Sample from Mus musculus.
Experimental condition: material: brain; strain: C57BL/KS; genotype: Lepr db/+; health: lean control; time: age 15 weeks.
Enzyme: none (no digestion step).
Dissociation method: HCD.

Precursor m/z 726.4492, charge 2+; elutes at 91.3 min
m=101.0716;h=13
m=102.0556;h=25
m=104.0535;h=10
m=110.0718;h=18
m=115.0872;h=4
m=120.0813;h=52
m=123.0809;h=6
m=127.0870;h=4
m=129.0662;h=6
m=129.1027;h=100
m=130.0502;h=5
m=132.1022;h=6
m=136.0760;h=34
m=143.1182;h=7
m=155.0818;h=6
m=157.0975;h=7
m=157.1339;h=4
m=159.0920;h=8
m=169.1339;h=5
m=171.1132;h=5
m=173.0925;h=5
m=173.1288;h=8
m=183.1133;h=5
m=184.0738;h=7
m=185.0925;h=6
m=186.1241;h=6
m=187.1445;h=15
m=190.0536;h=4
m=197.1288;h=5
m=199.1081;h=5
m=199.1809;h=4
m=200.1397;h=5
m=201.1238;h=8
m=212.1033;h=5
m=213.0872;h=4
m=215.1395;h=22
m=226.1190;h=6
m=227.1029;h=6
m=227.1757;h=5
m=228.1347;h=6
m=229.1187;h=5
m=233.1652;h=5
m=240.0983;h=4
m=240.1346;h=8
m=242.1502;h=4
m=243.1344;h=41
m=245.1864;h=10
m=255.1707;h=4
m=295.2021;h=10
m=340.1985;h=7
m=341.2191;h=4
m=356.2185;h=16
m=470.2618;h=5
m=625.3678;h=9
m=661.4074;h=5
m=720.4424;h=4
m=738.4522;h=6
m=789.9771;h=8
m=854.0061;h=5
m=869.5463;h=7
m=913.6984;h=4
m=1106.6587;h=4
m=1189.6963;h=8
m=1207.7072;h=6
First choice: IEILNPNKIATII
Assignment confidence: 99%
Formula: C67H118N16O19
Calculated mass: 1450.8759 Da
Mass error: +5.5 ppm
Share of listed intensity explained: 23%
Cleavages seen: 6 of 12
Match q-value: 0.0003
Residues whose order the peaks leave open: I1-E2, L4-N5, P6-A10
Peak annotations:
102.0556: imm(E)
132.1022: y1
215.1395: a2
227.1757: y2-H2O
243.1344: b2
245.1864: y2
356.2185: b3
869.5463: y8
1106.6587: b10
1189.6963: b11-H2O
1207.7072: b11